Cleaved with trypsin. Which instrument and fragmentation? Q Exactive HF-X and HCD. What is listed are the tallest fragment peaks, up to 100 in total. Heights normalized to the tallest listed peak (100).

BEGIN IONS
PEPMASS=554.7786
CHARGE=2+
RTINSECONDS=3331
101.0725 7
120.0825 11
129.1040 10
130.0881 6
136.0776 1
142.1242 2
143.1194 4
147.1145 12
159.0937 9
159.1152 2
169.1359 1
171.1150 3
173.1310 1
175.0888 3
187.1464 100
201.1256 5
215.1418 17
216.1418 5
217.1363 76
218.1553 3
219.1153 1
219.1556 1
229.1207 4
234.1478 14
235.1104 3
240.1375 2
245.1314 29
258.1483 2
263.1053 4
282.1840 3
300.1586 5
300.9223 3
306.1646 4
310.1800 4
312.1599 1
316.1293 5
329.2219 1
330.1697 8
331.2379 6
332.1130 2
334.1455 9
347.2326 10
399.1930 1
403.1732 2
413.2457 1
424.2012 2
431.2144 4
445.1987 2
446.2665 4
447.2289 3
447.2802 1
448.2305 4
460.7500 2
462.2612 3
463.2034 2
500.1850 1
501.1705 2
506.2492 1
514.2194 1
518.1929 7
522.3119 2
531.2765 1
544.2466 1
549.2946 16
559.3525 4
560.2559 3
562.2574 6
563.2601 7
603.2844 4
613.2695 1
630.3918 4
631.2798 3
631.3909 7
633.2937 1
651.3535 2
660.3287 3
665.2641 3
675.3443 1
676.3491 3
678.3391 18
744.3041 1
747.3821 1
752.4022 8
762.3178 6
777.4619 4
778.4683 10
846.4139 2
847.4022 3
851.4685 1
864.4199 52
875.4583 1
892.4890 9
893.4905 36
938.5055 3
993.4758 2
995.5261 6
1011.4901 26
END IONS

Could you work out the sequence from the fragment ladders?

Precursor record: m/z 554.7786 | charge 2+ | neutral mass 1107.543 Da.

We read the y series from the C-terminus, starting from water plus a proton (19.018):
y1 147.1145: +128.0967 = K
y2 234.1478: +87.0333 = S
y3 347.2326: +113.0848 = L/I
y4 462.2612: +115.0286 = D
y5 549.2946: +87.0334 = S
y6 678.3391: +129.0445 = E
y7 864.4199: +186.0808 = W
y8 1011.4901: +147.0702 = F
What is left from the last y ion to MH+: 97.06 = P

b ladder, read from the N-terminal end, beginning with a proton (1.007):
b2 245.1314: +244.1241 = a gap, perhaps F + P, or L/I + M
b3 431.2144: +186.0830 = W
b4 560.2559: +129.0415 = E
b6 762.3178: +202.0619 = a gap, perhaps A + M, or C + V, or D + S
Last b ion to MH+ minus water: 328.22 = an unresolved gap

The peptide matched here is PFWESDISK; its mass is calculated as 1107.524 Da. Telling L from I takes more than these masses.

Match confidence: confident
Labelled peaks: 120.0825: immonium F; 129.1040: y1-H2O; 130.0881: y1-NH3; 147.1145: y1; 159.0937: immonium W; 173.1310: int(IS-CO); 201.1256: int(IS); 217.1363: a2; 229.1207: int(DI); 234.1478: y2; 245.1314: b2; 329.2219: y3-H2O; 332.1130: int(ESD); 347.2326: y3; 424.2012: y7-NH3 2+; 431.2144: b3; 445.1987: int(ESDI); 462.2612: y4; 463.2034: int(FWE); 506.2492: y8 2+; 518.1929: int(WESD); 549.2946: y5; 560.2559: b4; 660.3287: y6-H2O; 678.3391: y6; 744.3041: b6-H2O; 762.3178: b6; 846.4139: y7-H2O; 864.4199: y7; 993.4758: y8-H2O; 1011.4901: y8